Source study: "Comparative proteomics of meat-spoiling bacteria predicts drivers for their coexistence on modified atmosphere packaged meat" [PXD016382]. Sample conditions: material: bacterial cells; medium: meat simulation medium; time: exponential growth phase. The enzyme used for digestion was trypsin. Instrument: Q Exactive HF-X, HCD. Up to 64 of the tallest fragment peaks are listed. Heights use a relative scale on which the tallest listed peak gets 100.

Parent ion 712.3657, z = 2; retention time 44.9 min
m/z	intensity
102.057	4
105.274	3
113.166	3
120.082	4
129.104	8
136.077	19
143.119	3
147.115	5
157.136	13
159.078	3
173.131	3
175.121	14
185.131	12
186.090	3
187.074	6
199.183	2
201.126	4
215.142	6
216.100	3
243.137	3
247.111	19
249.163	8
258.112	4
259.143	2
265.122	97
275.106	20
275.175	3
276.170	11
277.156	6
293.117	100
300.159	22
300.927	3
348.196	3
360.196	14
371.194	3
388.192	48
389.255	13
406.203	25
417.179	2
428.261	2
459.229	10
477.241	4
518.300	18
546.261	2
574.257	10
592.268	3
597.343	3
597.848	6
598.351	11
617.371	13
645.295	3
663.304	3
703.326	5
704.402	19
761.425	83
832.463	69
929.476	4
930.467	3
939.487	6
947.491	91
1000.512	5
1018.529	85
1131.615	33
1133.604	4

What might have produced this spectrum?
EYLADAGSVELTR - secure, 99%

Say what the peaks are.
102.057: a1 | 136.077: immonium Y | 157.136: int. LA-CO | 159.078: int. AD-CO | 175.121: y1 | 185.131: int. LA | 187.074: int. AD | 215.142: int. LT | 216.100: int. AGS | 243.137: int. EL | 249.163: int. YL-CO | 258.112: int. ADA | 259.143: y2-NH3 | 265.122: a2 | 275.106: b2-H2O | 276.170: y2 | 277.156: int. YL | 293.117: b2 | 300.159: int. LAD | 348.196: int. YLA | 388.192: b3-H2O | 389.255: y3 | 406.203: b3 | 459.229: b4-H2O | 477.241: b4 | 518.300: y4 | 574.257: b5-H2O | 592.268: b5 | 617.371: y5 | 645.295: b6-H2O | 663.304: b6 | 704.402: y6 | 761.425: y7 | 832.463: y8 | 929.476: y9-H2O | 930.467: y9-NH3 | 947.491: y9 | 1000.512: y10-H2O | 1018.529: y10 | 1131.615: y11

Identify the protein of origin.
Protease HtpX homolog (htpX, A0AB35FZ12, Leuconostoc gelidum), residues 230 to 242; the same sequence is also encoded elsewhere (other genes: 1).

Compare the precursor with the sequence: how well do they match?
The deviation from the calculated m/z of 712.3568 is +12.5 ppm.